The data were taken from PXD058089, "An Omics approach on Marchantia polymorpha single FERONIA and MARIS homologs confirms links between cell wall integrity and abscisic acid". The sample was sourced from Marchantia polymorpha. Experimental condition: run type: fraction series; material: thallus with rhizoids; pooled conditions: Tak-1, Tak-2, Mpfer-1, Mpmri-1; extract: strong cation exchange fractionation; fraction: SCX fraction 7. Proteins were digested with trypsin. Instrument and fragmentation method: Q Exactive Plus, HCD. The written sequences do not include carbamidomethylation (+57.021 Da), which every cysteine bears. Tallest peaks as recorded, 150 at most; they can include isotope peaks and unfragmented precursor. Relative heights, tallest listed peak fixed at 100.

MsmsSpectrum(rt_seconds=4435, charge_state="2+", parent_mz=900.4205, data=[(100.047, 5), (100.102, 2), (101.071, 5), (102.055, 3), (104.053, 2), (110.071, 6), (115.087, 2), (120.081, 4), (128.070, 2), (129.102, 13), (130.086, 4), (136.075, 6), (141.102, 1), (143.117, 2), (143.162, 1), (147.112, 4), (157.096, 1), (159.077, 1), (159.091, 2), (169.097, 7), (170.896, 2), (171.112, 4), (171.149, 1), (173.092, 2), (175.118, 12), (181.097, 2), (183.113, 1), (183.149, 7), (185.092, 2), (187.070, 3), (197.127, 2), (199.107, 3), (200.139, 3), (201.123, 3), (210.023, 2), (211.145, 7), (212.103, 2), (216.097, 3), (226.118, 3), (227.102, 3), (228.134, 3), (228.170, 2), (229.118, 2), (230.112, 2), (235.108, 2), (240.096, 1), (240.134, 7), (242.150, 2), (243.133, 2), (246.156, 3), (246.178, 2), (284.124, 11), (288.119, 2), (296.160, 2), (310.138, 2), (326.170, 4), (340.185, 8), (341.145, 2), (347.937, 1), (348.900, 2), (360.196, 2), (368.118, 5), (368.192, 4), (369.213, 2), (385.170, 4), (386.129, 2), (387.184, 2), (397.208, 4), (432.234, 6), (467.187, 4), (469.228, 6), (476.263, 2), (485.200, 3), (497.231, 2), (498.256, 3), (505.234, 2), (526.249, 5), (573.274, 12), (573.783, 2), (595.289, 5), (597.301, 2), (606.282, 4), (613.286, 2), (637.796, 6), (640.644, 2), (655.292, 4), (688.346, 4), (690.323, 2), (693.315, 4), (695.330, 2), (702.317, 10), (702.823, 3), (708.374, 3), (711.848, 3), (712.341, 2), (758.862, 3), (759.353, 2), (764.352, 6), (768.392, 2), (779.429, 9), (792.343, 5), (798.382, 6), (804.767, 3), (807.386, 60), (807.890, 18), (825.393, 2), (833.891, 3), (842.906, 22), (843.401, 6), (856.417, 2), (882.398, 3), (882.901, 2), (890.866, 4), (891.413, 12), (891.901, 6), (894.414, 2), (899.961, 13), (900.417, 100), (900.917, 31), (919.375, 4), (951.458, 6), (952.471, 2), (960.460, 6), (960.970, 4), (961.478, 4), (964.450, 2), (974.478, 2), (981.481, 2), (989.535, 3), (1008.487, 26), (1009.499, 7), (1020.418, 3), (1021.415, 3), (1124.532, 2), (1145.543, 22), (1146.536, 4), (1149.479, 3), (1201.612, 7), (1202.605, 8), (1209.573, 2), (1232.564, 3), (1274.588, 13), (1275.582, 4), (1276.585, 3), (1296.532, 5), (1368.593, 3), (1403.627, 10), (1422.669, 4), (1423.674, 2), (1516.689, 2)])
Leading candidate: DAPIEEHGGDALYWAR - 0.99
PTMs: none
Molecular formula: C80H114N22O26
Monoisotopic mass: 1798.8275 Da
Error: -0.6 ppm
Explained intensity: 65%
Backbone bonds with an ion: 14 of 15
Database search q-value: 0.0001
Neutral mass: 1798.826 Da
Peak identities: 102.055 Imm-E, 110.071 Imm-H, 136.075 Imm-Y, 141.102 AP-CO internal, 159.077 a2, 159.091 Imm-W, 169.097 AP internal, 175.118 y1, 183.149 PI-CO internal, 187.070 b2, 211.145 PI internal, 243.133 IE internal, 246.156 y2, 284.124 b3, 340.185 PIE internal, 369.213 a4, 397.208 b4, 432.234 y3, 469.228 PIEE internal, 498.256 a5, 526.249 b5, 573.274 y10^2, 595.289 y4, 606.282 PIEEH internal, 637.796 y11^2, 655.292 b6, 693.315 y12-H2O^2, 702.317 y12^2, 702.823 y12^2 13C, 708.374 y5, 758.862 y13^2, 764.352 a7, 792.343 b7, 798.382 y14-H2O^2, 807.386 y14^2, 807.890 y14^2 13C, 833.891 y15-H2O^2, 842.906 y15^2, 843.401 y15^2 13C, 891.413 precursor-H2O^2, 891.901 precursor-NH3^2, 900.417 precursor^2, 900.917 precursor^2 13C, 951.458 y8, 1008.487 y9, 1009.499 y9 13C, 1021.415 b10, 1145.543 y10, 1274.588 y11, 1275.582 y11 13C, 1276.585 y11 13C2, 1368.593 b13, 1403.627 y12